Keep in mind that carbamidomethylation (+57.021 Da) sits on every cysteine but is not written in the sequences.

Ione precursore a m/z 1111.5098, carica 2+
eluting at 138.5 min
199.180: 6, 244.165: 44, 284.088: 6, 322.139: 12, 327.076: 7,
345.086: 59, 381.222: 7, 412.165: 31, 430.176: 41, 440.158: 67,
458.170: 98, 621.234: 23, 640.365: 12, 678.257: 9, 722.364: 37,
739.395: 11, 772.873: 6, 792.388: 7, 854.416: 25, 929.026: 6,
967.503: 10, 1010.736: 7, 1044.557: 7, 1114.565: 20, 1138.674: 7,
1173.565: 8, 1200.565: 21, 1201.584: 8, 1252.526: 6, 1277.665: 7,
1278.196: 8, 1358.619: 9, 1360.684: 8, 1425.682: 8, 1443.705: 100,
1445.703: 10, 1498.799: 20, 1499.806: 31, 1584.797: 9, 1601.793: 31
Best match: CN[-17.0265]SLYGTPTMFIDMLNHPK
Estimated confidence: 0.75
Identified fragments:
ion	m/z
y2	244.165
y3	381.222
y6	739.395
y7	854.416
y8	967.503
y9	1114.565
y12	1443.705
y12(2+)	722.364
y13(2+)	772.873
y14	1601.793
b3	345.086
b4	458.170
b5	621.234
b6	678.257
y12-H2O	1425.682
y14-H2O(2+)	792.388
b3-H2O	327.076
b4-H2O	440.158
a4	430.176
int. YGT	322.139

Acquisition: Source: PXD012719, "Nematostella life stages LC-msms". Sample source (organism): Nematostella vectensis. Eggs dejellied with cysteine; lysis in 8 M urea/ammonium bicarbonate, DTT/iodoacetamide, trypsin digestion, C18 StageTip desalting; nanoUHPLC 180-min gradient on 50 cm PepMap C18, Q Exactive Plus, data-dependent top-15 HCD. The proteins underwent trypsin digestion. Fragmentation was done with HCD.